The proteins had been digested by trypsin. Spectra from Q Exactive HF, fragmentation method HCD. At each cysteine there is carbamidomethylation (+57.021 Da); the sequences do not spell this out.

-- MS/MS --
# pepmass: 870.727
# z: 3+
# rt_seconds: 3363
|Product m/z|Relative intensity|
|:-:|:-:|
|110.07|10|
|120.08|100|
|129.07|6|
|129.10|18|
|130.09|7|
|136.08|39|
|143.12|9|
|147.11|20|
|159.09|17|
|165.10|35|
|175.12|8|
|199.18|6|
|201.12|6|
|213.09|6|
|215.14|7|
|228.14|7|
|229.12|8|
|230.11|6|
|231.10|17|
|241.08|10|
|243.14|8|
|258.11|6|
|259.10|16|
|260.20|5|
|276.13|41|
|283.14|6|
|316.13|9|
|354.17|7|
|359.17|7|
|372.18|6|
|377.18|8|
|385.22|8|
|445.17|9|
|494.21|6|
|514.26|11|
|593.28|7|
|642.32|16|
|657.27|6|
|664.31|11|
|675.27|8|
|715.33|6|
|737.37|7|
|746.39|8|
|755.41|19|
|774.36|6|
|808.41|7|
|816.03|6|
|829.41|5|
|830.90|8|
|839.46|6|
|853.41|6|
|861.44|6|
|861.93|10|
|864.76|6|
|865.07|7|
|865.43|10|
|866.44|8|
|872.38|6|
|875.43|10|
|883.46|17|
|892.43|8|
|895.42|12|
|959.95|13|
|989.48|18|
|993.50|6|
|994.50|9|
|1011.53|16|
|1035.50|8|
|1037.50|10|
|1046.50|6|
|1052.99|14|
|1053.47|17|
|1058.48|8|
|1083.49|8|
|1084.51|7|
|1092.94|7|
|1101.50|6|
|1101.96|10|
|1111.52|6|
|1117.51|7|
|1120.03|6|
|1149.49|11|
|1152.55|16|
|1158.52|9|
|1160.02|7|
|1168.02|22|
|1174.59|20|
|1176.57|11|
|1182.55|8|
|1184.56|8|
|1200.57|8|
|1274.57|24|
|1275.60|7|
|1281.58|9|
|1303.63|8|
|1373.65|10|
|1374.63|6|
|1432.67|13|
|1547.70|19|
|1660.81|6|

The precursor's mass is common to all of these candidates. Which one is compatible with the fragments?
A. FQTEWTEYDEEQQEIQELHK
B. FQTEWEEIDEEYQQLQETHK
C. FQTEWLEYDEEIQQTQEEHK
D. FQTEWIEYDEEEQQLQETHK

B: FQTEWEEIDEEYQQLQETHK. b and y ions matched in the spectrum: 7 for A, 21 for B, 7 for C and 13 for D.

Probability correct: 99%
Annotated peaks: 147.11 (y1), 385.22 (y3), 514.26 (y4), 642.32 (y5), 755.41 (y6), 883.46 (y7), 1011.53 (y8), 1174.59 (y9), 1303.63 (y10), 1432.67 (y11), 1547.70 (y12), 774.36 (y12^2+), 1660.81 (y13), 830.90 (y13^2+), 895.42 (y14^2+), 959.95 (y15^2+), 1052.99 (y16^2+), 1117.51 (y17^2+), 1168.02 (y18^2+), 276.13 (b2), 377.18 (b3), 129.10 (y1-H2O), 130.09 (y1-NH3), 866.44 (y7-NH3), 993.50 (y8-H2O), 994.50 (y8-NH3), 359.17 (b3-H2O), 201.12 (int. ID-CO), 213.09 (int. TE-H2O), 215.14 (int. EI-CO), 229.12 (int. ID), 230.11 (int. QT), 231.10 (int. TE), 243.14 (int. EI), 258.11 (int. QE), 316.13 (int. EW), 445.17 (int. EWE), 110.07 (Imm-H), 120.08 (Imm-F), 136.08 (Imm-Y), 159.09 (Imm-W)
Further peaks fit a co-eluting peptide: EELEELKDDVQEYNEDLEEIK, charge 3, m/z 870.40; its peaks: 260.20 (y2), 372.18 (b3), 746.39 (y6), 875.43 (y7), 989.48 (y8), 1101.50 (b9), 1152.55 (y9), 1200.57 (b10), 1281.58 (y10)